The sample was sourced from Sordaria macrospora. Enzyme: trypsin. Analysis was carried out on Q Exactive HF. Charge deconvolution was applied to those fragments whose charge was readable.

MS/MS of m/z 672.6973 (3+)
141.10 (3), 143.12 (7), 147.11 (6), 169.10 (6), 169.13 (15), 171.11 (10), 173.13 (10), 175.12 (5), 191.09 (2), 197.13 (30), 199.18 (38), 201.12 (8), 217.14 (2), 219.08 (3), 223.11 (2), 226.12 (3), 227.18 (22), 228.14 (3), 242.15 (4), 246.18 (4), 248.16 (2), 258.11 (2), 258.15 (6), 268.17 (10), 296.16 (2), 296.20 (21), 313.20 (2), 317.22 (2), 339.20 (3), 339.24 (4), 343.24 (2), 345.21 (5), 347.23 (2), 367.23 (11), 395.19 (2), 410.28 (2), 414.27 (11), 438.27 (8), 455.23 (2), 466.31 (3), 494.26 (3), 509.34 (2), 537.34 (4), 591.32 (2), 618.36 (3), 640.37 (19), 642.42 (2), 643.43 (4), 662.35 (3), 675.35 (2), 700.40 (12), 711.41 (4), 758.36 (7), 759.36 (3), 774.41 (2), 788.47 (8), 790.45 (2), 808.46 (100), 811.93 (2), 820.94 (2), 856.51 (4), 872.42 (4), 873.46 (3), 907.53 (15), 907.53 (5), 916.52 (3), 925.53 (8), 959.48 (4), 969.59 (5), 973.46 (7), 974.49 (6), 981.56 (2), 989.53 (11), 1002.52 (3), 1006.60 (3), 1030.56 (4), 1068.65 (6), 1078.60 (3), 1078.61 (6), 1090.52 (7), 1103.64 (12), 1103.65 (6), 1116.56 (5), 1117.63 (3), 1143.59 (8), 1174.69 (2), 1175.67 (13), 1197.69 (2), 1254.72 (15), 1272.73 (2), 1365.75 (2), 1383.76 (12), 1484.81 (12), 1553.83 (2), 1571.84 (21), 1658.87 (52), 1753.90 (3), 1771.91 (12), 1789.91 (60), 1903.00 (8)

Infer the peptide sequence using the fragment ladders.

The precursor's neutral mass is 2015.070 Da, given m/z 672.6973 and charge 3+.

y ladder as read from the C-terminus, with water plus a proton (19.018) as the base:
y1 147.11: +128.09 = K
y2 246.18: +99.07 = V
y3 317.22: +71.04 = A
y? 700.40: +383.18 = a gap of unknown composition
y? 856.51: +156.11 = R
y? 969.59: +113.08 = L/I
y? 1068.65: +99.06 = V
y? 1197.69: +129.04 = E
y? 1254.72: +57.03 = G
y? 1383.76: +129.04 = E
y? 1484.81: +101.05 = T
y? 1658.87: +174.06 = tentatively S + S
y? 1789.91: +131.04 = M
y? 1903.00: +113.09 = L/I
MH+ - last y ion: 113.08 = L/I

What the steps support is LLM[174.06]TEGEVLR[383.18]AVK; they leave the rest open. Read L as L or I.

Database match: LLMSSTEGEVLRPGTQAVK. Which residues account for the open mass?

174.06 = SS (calculated 174.064)
383.18 = PGTQ (calculated 383.180)
The whole peptide comes to 2015.072 Da, against 2015.070 measured.

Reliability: near certain, 99%
Peak identities: 147.11 is y1; 246.18 is y2; 317.22 is y3; 700.40 is y7; 856.51 is y8; 969.59 is y9; 1068.65 is y10; 1197.69 is y11; 1254.72 is y12; 1383.76 is y13; 1484.81 is y14; 1658.87 is y16; 1789.91 is y17; 1903.00 is y18; 227.18 is b2; 1365.75 is y13-H2O; 820.94 is y16-H2O++; 1771.91 is y17-H2O; 1753.90 is b17-NH3; 199.18 is a2; 455.23 is int(PGTQA)